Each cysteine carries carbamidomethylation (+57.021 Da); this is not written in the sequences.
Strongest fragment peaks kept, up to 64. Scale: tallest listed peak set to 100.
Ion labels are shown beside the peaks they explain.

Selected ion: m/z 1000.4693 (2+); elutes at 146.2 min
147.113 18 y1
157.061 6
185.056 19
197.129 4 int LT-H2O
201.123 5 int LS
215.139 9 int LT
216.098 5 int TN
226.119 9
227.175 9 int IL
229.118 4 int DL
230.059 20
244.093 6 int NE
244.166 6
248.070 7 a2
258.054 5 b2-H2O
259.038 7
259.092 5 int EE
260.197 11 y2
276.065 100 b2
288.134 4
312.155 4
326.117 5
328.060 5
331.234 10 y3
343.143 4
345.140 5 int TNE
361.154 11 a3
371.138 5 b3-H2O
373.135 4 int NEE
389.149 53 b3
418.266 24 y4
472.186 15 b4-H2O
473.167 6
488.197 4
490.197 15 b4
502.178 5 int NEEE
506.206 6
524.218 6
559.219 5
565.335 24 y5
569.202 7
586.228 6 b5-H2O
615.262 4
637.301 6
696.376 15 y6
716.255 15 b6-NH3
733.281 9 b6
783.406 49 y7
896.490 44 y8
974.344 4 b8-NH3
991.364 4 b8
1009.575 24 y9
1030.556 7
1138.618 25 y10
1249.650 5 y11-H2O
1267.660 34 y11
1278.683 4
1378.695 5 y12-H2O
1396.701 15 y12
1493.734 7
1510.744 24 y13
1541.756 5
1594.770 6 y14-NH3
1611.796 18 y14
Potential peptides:
  CDLTNEEEILSMFSAIK (prob. 0.99)
Mods: only the fixed ones
Elemental formula: C85H138N20O31S2
Theoretical neutral mass: 1998.9278 Da
Bond coverage: 15 of 16
Protein: Dehydrogenase/reductase SDR family member 11 (LOC127362485, A0A8C4IE19)
Location: 64-80
Precursor neutral mass: 1998.924 Da

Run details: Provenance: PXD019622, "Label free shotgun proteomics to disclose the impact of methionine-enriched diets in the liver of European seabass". Organism(s): Dicentrarchus labrax. Sample conditions: material: liver; time: 85 days of feeding. Proteolytic enzyme: trypsin. Instrument of acquisition: Q Exactive.